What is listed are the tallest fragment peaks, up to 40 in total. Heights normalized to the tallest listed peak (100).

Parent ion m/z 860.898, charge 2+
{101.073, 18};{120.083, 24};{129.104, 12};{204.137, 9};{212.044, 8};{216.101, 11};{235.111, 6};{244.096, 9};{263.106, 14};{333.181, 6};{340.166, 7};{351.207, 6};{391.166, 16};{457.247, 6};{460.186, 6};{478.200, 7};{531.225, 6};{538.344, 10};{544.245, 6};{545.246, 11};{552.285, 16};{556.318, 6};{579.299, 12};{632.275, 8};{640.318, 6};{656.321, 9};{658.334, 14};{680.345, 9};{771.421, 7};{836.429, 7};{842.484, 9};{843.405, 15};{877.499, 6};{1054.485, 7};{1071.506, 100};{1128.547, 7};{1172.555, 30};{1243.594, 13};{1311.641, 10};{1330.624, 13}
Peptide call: FDQSATPMYQSNFGK (confidence 99%)
Modified residues: none
Molecular formula: C76H109N19O25S
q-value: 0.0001
Protein match: Ribonuclease J (rnj, A0AAW9K6W0)
Ions assigned:
mz,ion
101.073,imm Q
120.083,imm F
129.104,y1-H2O+
204.137,y2+
216.101,internal-QS
235.111,a2+
244.096,internal-DQ
263.106,b2+
351.207,y3+
391.166,b3+
460.186,b4-H2O+
478.200,b4+
531.225,b5-H2O+
552.285,y5+
632.275,b6-H2O+
680.345,y6+
843.405,y7+
1054.485,y9-NH3+
1071.506,y9+
1172.555,y10+
1243.594,y11+
1330.624,y12+

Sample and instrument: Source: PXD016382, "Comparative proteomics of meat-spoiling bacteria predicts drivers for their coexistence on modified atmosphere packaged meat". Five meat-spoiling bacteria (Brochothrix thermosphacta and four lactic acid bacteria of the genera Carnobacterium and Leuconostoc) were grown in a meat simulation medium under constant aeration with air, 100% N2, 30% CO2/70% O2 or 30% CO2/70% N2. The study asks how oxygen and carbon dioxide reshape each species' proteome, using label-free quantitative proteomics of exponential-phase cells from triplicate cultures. The sample: material: bacterial cells; medium: meat simulation medium; time: exponential growth phase. The enzyme used for digestion was trypsin. Instrument: Q Exactive HF-X; fragmentation: HCD.